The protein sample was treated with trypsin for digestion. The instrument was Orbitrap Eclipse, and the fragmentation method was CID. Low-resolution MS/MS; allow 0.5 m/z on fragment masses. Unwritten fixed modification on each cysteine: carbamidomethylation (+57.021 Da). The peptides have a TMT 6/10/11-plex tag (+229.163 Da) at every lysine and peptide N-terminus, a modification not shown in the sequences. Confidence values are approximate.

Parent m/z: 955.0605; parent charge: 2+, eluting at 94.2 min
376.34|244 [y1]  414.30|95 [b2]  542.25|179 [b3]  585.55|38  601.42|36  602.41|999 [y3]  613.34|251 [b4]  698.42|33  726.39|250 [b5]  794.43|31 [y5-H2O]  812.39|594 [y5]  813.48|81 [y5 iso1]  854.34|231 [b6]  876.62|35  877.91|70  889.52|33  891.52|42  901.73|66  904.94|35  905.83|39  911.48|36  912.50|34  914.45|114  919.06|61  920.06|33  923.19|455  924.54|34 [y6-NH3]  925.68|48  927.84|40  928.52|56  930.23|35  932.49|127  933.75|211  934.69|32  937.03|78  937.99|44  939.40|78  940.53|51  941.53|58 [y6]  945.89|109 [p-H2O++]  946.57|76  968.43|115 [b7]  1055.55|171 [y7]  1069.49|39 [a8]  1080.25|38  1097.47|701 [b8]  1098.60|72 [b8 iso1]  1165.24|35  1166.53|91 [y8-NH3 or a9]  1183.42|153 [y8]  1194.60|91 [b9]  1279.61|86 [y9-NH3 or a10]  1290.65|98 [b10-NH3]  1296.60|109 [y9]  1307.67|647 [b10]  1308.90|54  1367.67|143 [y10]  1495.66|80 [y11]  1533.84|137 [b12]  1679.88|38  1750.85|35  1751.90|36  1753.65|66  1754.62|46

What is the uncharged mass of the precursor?
1908.106 Da, the result of (m/z minus 1.00728) times 2.

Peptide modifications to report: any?
No reportable modification.

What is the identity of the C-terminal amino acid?
K (lysine).

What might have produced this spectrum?
ALQALQNEPIPEK (99%)

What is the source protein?
Double-stranded RNA-binding protein Staufen homolog 2 (Stau2, Q8CJ67), residues 175 to 187.

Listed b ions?
b2, b3, b4, b5, b6, b7, b8, b9, b10 and b12.

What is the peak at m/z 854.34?
Ion: b6. m/z: 854.34. Corresponds to the first 6 residues (ALQALQ), charge 1+.